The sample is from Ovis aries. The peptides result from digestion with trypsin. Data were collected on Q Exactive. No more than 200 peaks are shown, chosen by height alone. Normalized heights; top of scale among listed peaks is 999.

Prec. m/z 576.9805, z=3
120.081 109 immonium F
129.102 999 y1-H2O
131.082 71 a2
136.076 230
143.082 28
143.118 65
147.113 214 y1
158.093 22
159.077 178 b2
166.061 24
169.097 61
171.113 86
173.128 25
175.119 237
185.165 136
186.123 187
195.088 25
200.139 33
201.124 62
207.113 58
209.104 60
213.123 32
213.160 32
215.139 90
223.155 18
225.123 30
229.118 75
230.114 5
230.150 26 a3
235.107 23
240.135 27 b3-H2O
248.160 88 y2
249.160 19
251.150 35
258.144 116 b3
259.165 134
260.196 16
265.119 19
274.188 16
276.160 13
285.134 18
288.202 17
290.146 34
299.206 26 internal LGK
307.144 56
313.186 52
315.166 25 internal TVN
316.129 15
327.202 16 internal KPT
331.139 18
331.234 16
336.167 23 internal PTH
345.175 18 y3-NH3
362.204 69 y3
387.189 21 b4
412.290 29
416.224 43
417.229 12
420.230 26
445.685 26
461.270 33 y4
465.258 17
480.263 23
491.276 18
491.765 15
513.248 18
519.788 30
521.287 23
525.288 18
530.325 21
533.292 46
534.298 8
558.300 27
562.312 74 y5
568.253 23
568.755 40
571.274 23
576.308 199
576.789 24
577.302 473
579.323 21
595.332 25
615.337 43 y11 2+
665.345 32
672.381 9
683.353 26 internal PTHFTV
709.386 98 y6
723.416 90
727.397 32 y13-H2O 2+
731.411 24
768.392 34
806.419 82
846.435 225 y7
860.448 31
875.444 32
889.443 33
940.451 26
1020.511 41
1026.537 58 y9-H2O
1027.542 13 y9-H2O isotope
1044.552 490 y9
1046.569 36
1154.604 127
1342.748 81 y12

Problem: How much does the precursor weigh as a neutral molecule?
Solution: Using (m/z − 1.00728) × 3, the mass is 1727.920 Da.

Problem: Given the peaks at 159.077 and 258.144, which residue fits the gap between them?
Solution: A residue mass of 99.068, that of valine (V), matches the observed gap of 99.067.

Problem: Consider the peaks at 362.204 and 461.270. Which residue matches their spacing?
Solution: The peaks are 99.066 apart, matching valine (V) with residue mass 99.068.

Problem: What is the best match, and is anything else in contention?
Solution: TGVELGKPTHFTVNTK 99%

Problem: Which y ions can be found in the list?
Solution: y1, y2, y3, y4, y5, y6, y7, y9, y11 and y12.

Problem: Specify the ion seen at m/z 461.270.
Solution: m/z 461.270 is y4: the last 4 residues (VNTK), charge 1+.

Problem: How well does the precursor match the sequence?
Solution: The calculated m/z equals 576.9808; accordingly, the error equals -0.6 ppm.